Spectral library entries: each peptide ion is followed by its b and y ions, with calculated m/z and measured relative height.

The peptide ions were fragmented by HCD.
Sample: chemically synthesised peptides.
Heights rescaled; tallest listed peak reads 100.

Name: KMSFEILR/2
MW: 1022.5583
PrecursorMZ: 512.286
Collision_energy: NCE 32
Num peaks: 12
175.119 15 y(1)
260.143 7 b(2)
288.203 3 y(2)
347.175 2 b(3)
401.287 7 y(3)
530.330 8 y(4)
623.286 1 b(5)
677.398 14 y(5)
736.370 2 b(6)
764.430 100 y(6)
849.454 2 b(7)
895.471 78 y(7)

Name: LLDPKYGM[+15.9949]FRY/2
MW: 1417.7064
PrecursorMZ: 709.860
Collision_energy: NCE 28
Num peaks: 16
182.081 4 y(1)
227.175 6 b(2)
338.182 1 y(2)
342.202 8 b(3)
485.251 1 y(3)
490.737 4 y(7)^2
539.263 100 y(8)^2
596.776 11 y(9)^2
619.324 2 b(10)^2
653.318 4 y(10)^2
689.308 8 y(5)
730.413 2 b(6)
852.371 18 y(6)
980.466 4 y(7)
1077.519 16 y(8)
1192.546 5 y(9)

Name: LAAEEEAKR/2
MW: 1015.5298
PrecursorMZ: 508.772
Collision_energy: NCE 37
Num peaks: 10
175.119 46 y(1)
185.128 43 b(2)
374.251 20 y(3)
416.712 19 y(7)^2
452.230 14 y(8)^2
503.294 33 y(4)
632.336 49 y(5)
761.379 50 y(6)
832.416 100 y(7)
903.453 50 y(8)